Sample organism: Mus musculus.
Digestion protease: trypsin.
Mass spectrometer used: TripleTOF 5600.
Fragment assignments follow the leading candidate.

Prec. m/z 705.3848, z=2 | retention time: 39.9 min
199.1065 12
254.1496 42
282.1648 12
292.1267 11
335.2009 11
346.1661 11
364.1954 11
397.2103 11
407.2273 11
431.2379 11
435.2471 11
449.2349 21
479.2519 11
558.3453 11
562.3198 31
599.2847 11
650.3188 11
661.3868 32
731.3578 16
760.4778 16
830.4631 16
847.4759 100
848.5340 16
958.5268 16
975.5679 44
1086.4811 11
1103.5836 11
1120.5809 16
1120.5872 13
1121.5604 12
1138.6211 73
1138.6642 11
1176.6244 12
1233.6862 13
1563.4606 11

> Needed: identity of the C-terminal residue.
Lysine [K].

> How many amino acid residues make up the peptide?
13 residues long.

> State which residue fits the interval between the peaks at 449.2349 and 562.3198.
The gap equals 113.0849 and corresponds to leucine or isoleucine (L/I), which has a residue mass of 113.0841.

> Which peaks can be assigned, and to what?
b3-18 (254.1496); internal-YQ (292.1267); y4 (449.2349); y5 (562.3198); b6 (650.3188); y6 (661.3868); y8-17 (830.4631); y9-17 (958.5268); y10-18 (1120.5872); y10 (1138.6211); b11 (1176.6244); y11-18 (1233.6862)

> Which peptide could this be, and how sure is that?
ASIYQSVVINTSK
Probability: 0.99

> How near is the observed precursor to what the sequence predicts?
Taking 705.3854 as the calculated m/z, the error equals -0.8 ppm.

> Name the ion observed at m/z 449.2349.
The signal at m/z 449.2349 corresponds to y4, namely the last 4 residues (NTSK), charge 1+.